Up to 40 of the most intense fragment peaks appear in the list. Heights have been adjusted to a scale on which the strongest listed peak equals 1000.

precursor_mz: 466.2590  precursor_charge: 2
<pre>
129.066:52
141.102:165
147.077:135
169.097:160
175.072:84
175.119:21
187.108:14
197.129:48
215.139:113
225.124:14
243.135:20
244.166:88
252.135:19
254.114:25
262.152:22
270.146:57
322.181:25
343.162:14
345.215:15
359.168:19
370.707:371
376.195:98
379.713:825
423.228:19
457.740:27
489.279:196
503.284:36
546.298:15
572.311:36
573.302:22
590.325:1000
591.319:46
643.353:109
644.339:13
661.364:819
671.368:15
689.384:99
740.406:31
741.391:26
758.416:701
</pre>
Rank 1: EIVSSATPK (confidence 99%)
Mods: none | Elemental formula: C40H70N10O15 | Theoretical neutral mass: 930.5022 Da | Mass error: +1.3 ppm | Matched intensity: 9% | Cleavages seen: 4 of 8 | Measured neutral mass: 930.503 Da | Order taken from the database: E1-I2, V3-S4, S5-A6, P8-K9
Peak annotations: 244.166 [y2+]; 345.215 [y3+]; 503.284 [y5+]; 689.384 [y7+]; 243.135 [b2+]; 572.311 [y6-H2O+]; 671.368 [y7-H2O+]; 225.124 [b2-H2O+]; 215.139 [a2+]; 252.135 [int. ATP-H2O]; 270.146 [int. ATP]

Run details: The protein sample was treated with trypsin for digestion.